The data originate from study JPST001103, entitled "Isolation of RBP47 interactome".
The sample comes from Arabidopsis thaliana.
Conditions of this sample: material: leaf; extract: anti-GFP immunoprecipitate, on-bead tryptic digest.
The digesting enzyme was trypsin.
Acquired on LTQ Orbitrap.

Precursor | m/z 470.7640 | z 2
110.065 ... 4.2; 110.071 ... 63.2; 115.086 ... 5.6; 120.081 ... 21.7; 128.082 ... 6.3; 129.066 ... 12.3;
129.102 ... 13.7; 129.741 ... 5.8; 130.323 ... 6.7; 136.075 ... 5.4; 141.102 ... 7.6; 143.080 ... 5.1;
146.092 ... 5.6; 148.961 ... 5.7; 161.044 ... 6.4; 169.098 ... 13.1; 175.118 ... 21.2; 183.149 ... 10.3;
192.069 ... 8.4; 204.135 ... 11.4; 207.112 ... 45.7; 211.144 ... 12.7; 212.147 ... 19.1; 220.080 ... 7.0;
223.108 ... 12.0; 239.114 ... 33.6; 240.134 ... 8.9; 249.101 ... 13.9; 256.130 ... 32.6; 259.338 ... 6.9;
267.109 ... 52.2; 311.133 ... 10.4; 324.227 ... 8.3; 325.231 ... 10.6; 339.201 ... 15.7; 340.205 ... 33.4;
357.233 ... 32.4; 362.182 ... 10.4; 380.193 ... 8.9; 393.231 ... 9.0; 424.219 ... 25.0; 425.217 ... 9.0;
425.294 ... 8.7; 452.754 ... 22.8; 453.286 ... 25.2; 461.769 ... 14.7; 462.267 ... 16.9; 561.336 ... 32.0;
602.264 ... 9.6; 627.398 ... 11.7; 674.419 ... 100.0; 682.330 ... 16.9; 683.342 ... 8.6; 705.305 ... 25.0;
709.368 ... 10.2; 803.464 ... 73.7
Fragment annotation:
mz,ion
175.118,y1 +R
462.267,y4 +TSV
561.336,y5 +V
674.419,y6 +I
803.464,y7 +E
267.109,b2 +HE
380.193,b3 +I
240.134,b4²⁺ +V
393.231,y7-H2O²⁺
249.101,b2-H2O
362.182,b3-H2O
239.114,a2
110.071,H immonium
Candidate: HEIVTSVR
Estimated probability: 99%
Mods: none
Elemental formula: C40H69N13O13
Share of listed intensity explained: 43%
Bond coverage: 5 of 7
Precursor neutral mass: 939.513 Da
Order taken from the database: T5-V7